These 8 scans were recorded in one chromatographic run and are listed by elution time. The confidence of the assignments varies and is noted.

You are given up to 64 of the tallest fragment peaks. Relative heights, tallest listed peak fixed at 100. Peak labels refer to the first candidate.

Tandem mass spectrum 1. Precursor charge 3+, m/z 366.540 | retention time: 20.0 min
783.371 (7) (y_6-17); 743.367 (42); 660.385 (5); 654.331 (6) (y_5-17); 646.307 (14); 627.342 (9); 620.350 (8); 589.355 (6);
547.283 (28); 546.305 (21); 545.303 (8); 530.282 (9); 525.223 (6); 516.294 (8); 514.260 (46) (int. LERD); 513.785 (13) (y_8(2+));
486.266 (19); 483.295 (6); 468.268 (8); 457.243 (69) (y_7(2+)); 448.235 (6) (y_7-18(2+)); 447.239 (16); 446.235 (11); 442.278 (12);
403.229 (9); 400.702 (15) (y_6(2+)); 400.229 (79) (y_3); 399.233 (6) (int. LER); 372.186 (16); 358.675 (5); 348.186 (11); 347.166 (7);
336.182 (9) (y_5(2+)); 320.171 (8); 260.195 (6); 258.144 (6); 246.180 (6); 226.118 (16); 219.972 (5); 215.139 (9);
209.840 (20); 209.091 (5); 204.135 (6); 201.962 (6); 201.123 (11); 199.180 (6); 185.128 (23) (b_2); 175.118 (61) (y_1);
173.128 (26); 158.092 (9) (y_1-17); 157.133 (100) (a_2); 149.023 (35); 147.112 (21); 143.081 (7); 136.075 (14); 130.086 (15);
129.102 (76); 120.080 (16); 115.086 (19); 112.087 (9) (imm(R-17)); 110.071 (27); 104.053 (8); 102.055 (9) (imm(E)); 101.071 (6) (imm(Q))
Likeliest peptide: ALLERDPQR [95%]

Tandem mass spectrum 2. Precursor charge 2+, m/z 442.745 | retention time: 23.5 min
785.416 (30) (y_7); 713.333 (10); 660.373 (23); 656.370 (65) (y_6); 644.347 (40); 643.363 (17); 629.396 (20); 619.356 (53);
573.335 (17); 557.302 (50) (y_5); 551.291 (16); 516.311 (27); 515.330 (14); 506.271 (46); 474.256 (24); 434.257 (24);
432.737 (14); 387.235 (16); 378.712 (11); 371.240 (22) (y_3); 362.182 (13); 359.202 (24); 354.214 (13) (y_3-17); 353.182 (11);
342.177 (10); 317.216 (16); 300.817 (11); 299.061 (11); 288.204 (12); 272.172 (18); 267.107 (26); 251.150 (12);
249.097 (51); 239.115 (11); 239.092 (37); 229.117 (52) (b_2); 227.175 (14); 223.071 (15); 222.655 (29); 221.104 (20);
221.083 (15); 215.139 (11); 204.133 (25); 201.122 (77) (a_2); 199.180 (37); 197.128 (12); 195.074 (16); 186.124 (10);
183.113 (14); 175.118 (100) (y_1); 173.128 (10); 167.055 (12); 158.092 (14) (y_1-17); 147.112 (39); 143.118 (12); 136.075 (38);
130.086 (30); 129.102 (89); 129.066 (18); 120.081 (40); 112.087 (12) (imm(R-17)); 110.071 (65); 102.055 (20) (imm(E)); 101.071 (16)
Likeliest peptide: VEVDAPVR [85%]

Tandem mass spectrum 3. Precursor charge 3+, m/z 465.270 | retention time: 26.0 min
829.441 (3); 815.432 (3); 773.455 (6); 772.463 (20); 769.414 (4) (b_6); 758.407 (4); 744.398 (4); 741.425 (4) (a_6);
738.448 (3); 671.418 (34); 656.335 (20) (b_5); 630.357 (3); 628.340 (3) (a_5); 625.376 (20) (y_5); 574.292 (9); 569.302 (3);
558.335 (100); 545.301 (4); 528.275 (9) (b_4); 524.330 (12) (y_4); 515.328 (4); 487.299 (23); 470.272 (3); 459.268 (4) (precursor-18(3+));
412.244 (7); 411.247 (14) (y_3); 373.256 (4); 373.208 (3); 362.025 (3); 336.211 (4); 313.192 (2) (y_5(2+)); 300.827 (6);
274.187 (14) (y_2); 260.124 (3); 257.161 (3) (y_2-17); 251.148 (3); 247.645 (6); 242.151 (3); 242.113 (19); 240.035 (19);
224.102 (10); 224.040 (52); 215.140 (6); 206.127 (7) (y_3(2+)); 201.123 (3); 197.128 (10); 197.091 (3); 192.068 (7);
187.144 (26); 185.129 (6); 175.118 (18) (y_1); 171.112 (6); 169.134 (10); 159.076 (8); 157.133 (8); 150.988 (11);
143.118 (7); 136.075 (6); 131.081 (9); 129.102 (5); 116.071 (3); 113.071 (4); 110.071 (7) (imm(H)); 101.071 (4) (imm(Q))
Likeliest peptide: LREEQITLHVR [95%]
Probably co-isolated: ASTIANVVR, charge 2, m/z 465.77; its peaks: 159.076 -> b_2, 260.124 -> b_3, 373.208 -> b_4, 373.256 -> y_3, 487.299 -> y_4, 558.335 -> y_5, 671.418 -> y_6, 772.463 -> y_7

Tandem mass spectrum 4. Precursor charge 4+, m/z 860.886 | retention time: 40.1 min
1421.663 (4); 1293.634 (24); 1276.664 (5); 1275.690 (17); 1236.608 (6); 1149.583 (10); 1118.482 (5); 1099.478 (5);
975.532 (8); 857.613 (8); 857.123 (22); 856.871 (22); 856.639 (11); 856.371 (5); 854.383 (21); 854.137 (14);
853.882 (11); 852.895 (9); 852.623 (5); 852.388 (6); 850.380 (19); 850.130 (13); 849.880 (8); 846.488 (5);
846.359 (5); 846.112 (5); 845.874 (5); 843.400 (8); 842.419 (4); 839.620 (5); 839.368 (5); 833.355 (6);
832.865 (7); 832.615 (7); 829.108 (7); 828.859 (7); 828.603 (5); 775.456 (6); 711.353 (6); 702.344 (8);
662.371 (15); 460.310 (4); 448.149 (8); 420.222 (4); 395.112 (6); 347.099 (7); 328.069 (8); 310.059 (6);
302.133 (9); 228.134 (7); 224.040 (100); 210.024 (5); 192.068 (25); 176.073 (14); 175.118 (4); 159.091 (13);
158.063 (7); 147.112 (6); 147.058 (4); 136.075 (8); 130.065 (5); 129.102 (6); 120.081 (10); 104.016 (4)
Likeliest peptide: no confident match

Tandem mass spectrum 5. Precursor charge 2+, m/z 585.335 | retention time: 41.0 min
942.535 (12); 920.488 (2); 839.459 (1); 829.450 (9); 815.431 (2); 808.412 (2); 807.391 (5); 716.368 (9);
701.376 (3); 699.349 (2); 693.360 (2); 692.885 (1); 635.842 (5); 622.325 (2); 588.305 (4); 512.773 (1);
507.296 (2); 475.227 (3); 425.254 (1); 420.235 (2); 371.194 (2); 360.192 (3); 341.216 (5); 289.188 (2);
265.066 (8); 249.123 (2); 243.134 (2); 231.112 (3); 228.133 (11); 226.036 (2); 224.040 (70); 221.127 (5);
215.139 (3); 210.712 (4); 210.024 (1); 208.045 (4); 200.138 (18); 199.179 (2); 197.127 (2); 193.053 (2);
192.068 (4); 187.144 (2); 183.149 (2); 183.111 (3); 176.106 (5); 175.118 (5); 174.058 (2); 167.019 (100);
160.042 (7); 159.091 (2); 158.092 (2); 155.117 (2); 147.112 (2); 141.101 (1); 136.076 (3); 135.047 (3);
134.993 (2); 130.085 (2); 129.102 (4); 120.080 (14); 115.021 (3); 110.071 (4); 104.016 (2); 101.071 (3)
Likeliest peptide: no peptide assigned

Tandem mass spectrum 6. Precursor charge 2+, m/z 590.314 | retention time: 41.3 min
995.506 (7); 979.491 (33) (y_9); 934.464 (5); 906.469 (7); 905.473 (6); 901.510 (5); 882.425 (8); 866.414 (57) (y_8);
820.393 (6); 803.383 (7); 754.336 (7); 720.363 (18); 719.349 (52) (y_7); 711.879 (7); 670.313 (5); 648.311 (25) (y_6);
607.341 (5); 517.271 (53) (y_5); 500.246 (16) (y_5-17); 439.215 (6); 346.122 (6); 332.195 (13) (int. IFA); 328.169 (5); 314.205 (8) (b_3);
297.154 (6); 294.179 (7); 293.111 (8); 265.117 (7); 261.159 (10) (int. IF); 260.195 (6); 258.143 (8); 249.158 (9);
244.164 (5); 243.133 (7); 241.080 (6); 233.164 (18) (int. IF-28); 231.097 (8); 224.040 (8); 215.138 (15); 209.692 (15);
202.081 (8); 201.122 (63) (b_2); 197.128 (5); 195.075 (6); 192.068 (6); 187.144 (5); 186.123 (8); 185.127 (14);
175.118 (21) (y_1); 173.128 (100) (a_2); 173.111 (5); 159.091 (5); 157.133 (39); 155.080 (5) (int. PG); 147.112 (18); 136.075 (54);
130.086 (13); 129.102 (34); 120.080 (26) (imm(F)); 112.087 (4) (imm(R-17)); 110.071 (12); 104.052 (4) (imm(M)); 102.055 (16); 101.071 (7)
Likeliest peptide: TVIFAMPGSTR [95%]

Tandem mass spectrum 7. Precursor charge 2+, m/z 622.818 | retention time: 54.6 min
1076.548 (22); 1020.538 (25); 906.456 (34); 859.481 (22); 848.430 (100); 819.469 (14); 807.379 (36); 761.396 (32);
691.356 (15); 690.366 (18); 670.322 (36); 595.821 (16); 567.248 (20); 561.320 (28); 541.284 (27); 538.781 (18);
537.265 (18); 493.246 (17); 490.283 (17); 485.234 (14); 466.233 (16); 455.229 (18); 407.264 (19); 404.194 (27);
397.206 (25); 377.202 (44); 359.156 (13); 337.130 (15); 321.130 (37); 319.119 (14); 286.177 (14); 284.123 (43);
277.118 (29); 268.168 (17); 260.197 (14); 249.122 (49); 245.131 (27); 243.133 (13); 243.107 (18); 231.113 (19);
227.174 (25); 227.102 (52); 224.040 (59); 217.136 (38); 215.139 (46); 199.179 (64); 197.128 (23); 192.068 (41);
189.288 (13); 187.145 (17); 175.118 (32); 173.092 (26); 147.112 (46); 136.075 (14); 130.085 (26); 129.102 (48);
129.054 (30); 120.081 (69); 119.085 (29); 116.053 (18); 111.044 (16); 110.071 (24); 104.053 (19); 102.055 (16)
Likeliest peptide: unidentified

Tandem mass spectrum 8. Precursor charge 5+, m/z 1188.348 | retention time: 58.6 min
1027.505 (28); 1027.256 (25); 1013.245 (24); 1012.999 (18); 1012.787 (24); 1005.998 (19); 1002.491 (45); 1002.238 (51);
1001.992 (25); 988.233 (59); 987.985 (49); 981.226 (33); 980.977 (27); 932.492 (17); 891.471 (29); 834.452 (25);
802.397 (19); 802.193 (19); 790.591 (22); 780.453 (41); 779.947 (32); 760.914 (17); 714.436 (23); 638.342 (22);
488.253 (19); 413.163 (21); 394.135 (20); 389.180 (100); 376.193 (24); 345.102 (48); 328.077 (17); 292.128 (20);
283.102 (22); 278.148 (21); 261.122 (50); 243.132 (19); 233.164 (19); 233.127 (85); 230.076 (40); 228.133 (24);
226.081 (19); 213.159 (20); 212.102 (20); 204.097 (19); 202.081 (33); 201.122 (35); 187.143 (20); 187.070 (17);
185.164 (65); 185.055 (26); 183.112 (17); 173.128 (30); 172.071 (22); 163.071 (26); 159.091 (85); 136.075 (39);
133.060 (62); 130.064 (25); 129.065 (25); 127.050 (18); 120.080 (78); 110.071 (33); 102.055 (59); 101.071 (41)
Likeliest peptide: no peptide assigned

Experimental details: Digestion enzyme: trypsin. The peptides were measured on Q Exactive HF.